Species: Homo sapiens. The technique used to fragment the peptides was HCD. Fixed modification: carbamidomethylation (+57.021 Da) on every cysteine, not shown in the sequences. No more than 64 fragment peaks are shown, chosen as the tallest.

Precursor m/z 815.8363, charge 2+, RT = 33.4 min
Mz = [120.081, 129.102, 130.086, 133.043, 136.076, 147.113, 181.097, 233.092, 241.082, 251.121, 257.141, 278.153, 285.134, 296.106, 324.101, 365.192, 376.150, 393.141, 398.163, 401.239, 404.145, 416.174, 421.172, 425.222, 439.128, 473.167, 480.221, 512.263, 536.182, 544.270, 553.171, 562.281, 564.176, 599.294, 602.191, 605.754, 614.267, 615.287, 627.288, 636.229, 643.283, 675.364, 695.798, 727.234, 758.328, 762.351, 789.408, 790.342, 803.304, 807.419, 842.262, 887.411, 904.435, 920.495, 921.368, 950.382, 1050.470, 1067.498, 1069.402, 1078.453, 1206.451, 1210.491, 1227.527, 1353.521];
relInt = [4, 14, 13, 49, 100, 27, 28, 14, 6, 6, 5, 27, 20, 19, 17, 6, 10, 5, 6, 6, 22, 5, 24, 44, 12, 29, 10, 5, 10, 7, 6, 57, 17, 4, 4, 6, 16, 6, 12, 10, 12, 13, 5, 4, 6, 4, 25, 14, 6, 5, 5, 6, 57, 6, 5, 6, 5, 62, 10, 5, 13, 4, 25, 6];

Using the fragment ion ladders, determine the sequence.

The precursor's neutral mass is 1629.658 Da, given m/z 815.8363 and charge 2+.

y ions in order from the C-terminus, measured from water plus a proton (19.018):
y1 147.113: +128.095 = K
y2 278.153: +131.040 = M
y3 425.222: +147.069 = F
y4 562.281: +137.059 = H
y5 675.364: +113.083 = L/I
y6 789.408: +114.044 = N
y7 904.435: +115.027 = D
y8 1067.498: +163.063 = Y
y9 1227.527: +160.029 = C(+57.02)
Delta mass, final y ion to intact peptide (MH+): 403.14 = a gap, not read here

b-ion ladder, read starting at the N-terminus, from a single proton (1.007):
b ion 241.082: +240.075 = a gap, not read here
b ion 404.145: +163.063 = Y
b ion 564.176: +160.031 = C(+57.02)
b ion 727.234: +163.058 = Y
b ion 842.262: +115.028 = D
b ion 1069.402: +227.140 = possibly A + R, or L/I + N, or Q + V
b ion 1206.451: +137.049 = H
b ion 1353.521: +147.070 = F
From the last b ion to the whole peptide (MH+, less water): 259.13 = possibly K + M

These steps get as far as [gap 240.075]YCYDNLHFMK, leaving the gaps open. L = Leu or Ile.

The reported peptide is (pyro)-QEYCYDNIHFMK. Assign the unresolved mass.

240.075 = (pyro)-QE (calculated 240.075)
The whole peptide comes to 1629.659 Da, against 1629.658 measured.

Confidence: high
Annotation:
mz,ion
147.11,y1
278.15,y2
425.22,y3
562.28,y4
675.36,y5
789.41,y6
904.44,y7
1067.50,y8
1227.53,y9
614.27,y9^2+
695.80,y10^2+
241.08,b2
404.15,b3
564.18,b4
727.23,b5
842.26,b6
1069.40,b8
1206.45,b9
1353.52,b10
129.10,y1-H2O
130.09,y1-NH3
544.27,y4-H2O
887.41,y7-NH3
1050.47,y8-NH3
1210.49,y9-NH3
605.75,y9-NH3^2+
376.15,a3
536.18,a4
257.14,internal HF-CO
285.13,internal HF
296.11,internal YC-CO
324.10,internal YC
365.19,internal NIH
393.14,internal YDN
416.17,internal HFM
439.13,internal CYD
480.22,internal DNIH
512.26,internal NIHF
553.17,internal CYDN
602.19,internal YCYD
120.08,imm(F)
133.04,imm(C(cam))
136.08,imm(Y)